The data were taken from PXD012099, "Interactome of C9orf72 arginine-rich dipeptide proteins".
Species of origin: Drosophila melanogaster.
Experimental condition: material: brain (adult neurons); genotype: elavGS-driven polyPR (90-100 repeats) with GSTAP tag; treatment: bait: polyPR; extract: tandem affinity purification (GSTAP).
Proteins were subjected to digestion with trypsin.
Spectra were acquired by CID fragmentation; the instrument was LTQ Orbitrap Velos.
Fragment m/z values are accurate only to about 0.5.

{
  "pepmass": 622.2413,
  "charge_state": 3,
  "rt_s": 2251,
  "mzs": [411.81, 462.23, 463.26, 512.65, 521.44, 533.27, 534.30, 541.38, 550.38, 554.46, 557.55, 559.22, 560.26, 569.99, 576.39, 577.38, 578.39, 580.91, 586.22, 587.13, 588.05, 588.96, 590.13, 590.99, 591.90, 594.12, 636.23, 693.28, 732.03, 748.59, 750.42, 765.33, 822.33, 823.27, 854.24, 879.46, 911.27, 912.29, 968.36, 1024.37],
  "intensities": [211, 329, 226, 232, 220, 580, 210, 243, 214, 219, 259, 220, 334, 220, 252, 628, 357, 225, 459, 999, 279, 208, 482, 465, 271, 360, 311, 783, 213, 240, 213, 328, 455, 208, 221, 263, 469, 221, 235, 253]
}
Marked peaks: 911.27 (b8), 586.22 (b10^2+ +ME), 636.23 (b11^2+ +V), 1024.37 (b9-18), 577.38 (b10-18^2+), 912.29 (b8 M+1)
Proposed sequence: GTVDFDEFMEVMTGGDD
ID confidence: tentative
Competing matches: none close
Measured neutral mass: 1863.702 Da